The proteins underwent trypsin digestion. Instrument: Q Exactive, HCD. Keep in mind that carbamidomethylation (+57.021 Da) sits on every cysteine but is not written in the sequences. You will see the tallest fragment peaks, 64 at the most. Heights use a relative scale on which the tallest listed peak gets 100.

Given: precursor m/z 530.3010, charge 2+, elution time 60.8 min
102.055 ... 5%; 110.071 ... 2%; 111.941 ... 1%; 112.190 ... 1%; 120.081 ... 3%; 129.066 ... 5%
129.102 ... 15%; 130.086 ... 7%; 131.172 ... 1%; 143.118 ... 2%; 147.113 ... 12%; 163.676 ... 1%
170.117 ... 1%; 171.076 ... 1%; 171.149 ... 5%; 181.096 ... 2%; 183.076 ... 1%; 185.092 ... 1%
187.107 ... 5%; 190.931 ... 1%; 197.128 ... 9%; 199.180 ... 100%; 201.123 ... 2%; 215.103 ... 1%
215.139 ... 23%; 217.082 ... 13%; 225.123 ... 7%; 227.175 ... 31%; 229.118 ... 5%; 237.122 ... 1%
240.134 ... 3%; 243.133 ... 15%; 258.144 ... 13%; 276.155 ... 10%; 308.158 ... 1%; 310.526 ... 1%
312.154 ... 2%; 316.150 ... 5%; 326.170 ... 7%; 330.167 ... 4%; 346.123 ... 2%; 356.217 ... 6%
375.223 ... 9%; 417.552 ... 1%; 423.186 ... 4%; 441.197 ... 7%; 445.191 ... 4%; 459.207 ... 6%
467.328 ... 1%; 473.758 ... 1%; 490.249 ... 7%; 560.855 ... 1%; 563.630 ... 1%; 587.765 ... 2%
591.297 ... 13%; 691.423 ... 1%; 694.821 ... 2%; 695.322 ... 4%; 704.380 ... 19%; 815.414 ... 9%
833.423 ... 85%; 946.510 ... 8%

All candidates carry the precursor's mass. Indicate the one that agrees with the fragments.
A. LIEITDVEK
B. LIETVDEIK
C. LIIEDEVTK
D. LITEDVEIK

Option A: LIEITDVEK. Matched ions (b and y): 11 for A, 7 for B, 6 for C and 5 for D.

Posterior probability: 99%
Marked peaks:
147.113 → y1 +K
276.155 → y2 +E
375.223 → y3 +V
490.249 → y4 +D
591.297 → y5 +T
704.380 → y6 +I
833.423 → y7 +E
946.510 → y8 +I
473.758 → y8 2+
227.175 → b2 +LI
356.217 → b3 +E
129.102 → y1-H2O
130.086 → y1-NH3
258.144 → y2-H2O
815.414 → y7-H2O
199.180 → a2
187.107 → internal DV-CO
197.128 → internal IT-H2O
201.123 → internal VE-CO
215.103 → internal DV
215.139 → internal IT
217.082 → internal TD
225.123 → internal IE-H2O
229.118 → internal VE
243.133 → internal IE
312.154 → internal ITD-H2O
316.150 → internal TDV
330.167 → internal ITD
445.191 → internal TDVE
459.207 → internal EITD
102.055 → immonium E